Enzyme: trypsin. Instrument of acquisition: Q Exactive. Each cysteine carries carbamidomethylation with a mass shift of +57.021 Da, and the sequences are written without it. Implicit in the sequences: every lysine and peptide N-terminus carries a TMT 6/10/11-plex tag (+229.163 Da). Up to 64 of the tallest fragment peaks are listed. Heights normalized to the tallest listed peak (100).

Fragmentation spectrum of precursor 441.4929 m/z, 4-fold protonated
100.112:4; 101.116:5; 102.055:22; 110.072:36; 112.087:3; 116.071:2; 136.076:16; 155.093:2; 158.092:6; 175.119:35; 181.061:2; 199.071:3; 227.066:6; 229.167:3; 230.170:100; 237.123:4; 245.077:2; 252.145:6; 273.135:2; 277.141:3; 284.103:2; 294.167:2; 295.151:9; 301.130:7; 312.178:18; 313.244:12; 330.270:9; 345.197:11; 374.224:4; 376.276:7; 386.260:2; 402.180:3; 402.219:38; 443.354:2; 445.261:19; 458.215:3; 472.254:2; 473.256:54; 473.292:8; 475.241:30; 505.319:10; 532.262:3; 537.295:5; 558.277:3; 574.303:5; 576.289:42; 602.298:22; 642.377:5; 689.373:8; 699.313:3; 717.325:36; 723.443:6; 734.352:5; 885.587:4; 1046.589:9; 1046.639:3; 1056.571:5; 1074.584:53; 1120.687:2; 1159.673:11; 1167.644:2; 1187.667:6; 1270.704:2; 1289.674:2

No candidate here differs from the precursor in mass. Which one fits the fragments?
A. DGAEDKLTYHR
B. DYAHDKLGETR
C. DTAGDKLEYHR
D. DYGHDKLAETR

Candidate A: DGAEDKLTYHR.

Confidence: 99%
Annotation: 175.119 [y1], 312.178 [y2], 475.241 [y3], 576.289 [y4], 689.373 [y5], 1046.639 [y6], 345.197 [b1], 402.219 [b2], 473.256 [b3], 602.298 [b4], 717.325 [b5], 1074.584 [b6], 1187.667 [b7], 158.092 [y1-NH3], 294.167 [y2-H2O], 295.151 [y2-NH3], 458.215 [y3-NH3], 558.277 [y4-H2O], 699.313 [b5-H2O], 1056.571 [b6-H2O], 1270.704 [b8-H2O], 374.224 [a2], 445.261 [a3], 574.303 [a4], 1046.589 [a6], 1159.673 [a7], 227.066 [int ED-H2O], 245.077 [int ED], 273.135 [int YH-CO], 301.130 [int YH], 402.180 [int TYH], 473.292 [int DK], 102.055 [imm. E], 110.072 [imm. H], 112.087 [imm. R-NH3], 136.076 [imm. Y], 230.170 [cleaved tag]